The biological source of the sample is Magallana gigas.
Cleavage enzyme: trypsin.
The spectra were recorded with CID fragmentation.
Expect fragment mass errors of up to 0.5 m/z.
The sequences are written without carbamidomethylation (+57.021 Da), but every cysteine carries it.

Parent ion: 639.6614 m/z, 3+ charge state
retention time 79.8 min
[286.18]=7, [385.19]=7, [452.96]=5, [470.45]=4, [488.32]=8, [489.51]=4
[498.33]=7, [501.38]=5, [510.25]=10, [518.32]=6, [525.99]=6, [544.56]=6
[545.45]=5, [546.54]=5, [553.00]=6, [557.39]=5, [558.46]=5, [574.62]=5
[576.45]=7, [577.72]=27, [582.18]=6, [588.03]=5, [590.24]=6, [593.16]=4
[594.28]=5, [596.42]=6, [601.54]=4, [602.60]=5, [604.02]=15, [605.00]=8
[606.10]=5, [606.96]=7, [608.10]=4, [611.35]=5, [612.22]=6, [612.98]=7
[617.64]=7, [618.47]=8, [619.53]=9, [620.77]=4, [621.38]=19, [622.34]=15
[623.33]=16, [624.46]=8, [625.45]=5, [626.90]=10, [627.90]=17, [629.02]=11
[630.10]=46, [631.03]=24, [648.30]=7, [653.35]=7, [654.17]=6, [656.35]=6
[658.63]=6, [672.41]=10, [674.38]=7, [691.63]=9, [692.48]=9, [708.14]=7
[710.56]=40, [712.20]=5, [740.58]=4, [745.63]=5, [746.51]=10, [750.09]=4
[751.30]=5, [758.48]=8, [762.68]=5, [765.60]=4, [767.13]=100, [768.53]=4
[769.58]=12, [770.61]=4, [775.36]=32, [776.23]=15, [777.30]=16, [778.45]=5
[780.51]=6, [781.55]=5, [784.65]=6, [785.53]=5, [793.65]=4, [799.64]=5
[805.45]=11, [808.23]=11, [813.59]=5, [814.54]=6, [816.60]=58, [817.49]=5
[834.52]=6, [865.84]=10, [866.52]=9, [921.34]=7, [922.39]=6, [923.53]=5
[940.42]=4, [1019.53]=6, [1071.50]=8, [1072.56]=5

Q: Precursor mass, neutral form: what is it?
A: A neutral mass of 1915.962 Da follows from (m/z − 1.00728) × 3.

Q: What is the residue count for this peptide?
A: Residue count: 18.

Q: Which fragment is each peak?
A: 286.18 b3, 385.19 b4, 577.72 y16+++, 710.56 y13++, 767.13 y14++, 816.60 y15++, 865.84 y16++

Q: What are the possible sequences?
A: {"ADVVLNNSTVHVFSTEGK": "high, 99%"}

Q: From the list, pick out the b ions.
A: b3 and b4.